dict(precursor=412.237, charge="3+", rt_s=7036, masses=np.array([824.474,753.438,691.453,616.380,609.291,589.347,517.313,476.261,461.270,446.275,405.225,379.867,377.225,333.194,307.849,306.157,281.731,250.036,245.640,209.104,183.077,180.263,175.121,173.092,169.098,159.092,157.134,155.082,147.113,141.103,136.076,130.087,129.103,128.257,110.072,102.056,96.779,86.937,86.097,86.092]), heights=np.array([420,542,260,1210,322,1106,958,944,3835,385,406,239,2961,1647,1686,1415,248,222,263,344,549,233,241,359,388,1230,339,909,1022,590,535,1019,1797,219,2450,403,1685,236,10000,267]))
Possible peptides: {"EALPAHVAIWK": 0.99}
PTMs: none
Theoretical neutral mass: 1233.6870 Da
Share of listed intensity explained: 86%
Taxon: Escherichia coli
Neutral mass: 1233.689 Da
Assigned peaks:
m/z 86.097: immonium L/I
m/z 461.270: y8 2+
m/z 377.225: y6 2+
m/z 110.072: immonium H
m/z 129.103: y1-H2O
m/z 307.849: y8 3+
m/z 333.194: y2
m/z 306.157: PAH internal
m/z 159.092: immonium W
m/z 616.380: y5
m/z 589.347: PAHVAI internal
m/z 147.113: y1
m/z 130.087: y1-NH3
m/z 517.313: y4
m/z 476.261: PAHVA internal
m/z 141.103: PA-CO internal
m/z 183.077: b2-H2O
m/z 753.438: y6
m/z 824.474: y7
m/z 405.225: PAHV internal
m/z 102.056: a1
m/z 169.098: PA internal
m/z 446.275: y3
m/z 173.092: a2
m/z 209.104: AH internal

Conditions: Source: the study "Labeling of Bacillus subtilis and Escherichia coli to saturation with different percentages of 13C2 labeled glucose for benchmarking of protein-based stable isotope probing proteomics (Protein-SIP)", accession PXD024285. The study's record names Escherichia coli and Bacillus subtilis subsp. subtilis 6051-HGW. The sample: strain: K12; material: cells; medium: M9 minimal medium with glucose; treatment: glucose-2-13C labeling; dose: 0% 13C2 glucose (natural abundance). Protein cleavage by trypsin. MS instrument: Q Exactive Plus | fragmentation: HCD.